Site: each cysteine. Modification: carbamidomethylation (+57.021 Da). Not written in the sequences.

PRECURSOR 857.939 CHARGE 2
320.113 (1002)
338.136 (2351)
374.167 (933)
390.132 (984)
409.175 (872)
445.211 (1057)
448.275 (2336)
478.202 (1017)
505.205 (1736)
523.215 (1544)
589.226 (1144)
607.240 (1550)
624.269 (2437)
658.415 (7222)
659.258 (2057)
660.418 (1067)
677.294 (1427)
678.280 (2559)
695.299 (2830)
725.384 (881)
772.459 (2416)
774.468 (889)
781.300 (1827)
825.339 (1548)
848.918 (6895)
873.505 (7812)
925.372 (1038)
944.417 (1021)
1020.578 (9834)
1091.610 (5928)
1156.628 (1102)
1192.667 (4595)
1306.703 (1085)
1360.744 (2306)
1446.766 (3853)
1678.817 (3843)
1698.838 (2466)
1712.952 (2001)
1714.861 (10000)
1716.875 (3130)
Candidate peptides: {"SYSANTAFTNPISTLK": "99%"}
PTMs: none
Explained intensity: 68%
Peptide ends: one end was not made by the enzyme
Peak labels:
* 448.28 = y4
* 658.42 = y6
* 772.46 = y7
* 873.51 = y8
* 1020.58 = y9
* 1091.61 = y10
* 1192.67 = y11
* 1306.70 = y12
* 338.14 = b3
* 409.18 = b4
* 523.22 = b5
* 624.27 = b6
* 695.30 = b7
* 1446.77 = y14-H2O
* 505.21 = b5-H2O
* 607.24 = b6-NH3
* 677.29 = b7-H2O
* 678.28 = b7-NH3
* 825.34 = b8-NH3
* 1714.86 = prec
* 374.17 = SANT internal

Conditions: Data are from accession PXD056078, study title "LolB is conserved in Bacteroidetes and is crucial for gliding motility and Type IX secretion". This one is from Flavobacterium johnsoniae. Proteins were subjected to digestion with trypsin. Analysis was carried out on timsTOF Pro.